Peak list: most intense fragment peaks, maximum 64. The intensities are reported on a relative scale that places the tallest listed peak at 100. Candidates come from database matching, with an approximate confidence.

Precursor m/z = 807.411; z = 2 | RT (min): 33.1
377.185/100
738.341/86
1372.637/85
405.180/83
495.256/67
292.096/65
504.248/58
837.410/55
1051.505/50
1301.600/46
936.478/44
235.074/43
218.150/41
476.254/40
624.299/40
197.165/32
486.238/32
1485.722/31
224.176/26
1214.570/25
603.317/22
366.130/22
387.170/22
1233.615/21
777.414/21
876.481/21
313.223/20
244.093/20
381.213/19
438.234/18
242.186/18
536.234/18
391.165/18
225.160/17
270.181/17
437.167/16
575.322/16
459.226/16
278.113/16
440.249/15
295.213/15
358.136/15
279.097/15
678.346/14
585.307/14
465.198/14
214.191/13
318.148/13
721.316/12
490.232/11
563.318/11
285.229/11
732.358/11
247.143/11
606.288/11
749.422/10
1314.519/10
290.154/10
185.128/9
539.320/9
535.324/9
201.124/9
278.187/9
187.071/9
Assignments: 218.150 is y2+ | 381.213 is y3+ | 438.234 is y4+ | 495.256 is y5+ | 624.299 is y6+ | 738.341 is y7+ | 837.410 is y8+ | 936.478 is y9+ | 1051.505 is y10+ | 1214.570 is y11+ | 1301.600 is y12+ | 1372.637 is y13+ | 1485.722 is y14+ | 242.186 is b2+ | 313.223 is b3+ | 563.318 is b5+ | 678.346 is b6+ | 777.414 is b7+ | 876.481 is b8+ | 1233.615 is b12+ | 201.124 is y2-NH3+ | 606.288 is y6-H2O+ | 721.316 is y7-NH3+ | 224.176 is b2-H2O+ | 225.160 is b2-NH3+ | 295.213 is b3-H2O+ | 214.191 is a2+ | 285.229 is a3+ | 535.324 is a5+ | 749.422 is a7+ | 185.128 is internal-LA | 187.071 is internal-EG | 244.093 is internal-NE | 278.113 is internal-GGY | 279.097 is internal-YD | 358.136 is internal-NEGG | 366.130 is internal-SYD | 437.167 is internal-ASYD | 465.198 is internal-SYDV
Suggested sequence: KLASYDVVNEGGYAK (secure)
Matched intensity: 59% | Bond coverage: 13 of 14 | Protein match: Chaperone protein DnaK (dnaK, Q8KEP3) | Neutral mass: 1612.807 Da | Order taken from the database: A14-K15

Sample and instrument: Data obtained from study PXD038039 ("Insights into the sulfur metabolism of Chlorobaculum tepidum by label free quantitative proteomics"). Species: Chlorobaculum tepidum TLS. Sample conditions: material: extracellular sulfur globules; time: 20 hours post incubation. The protease used was trypsin. The method of fragmentation was HCD.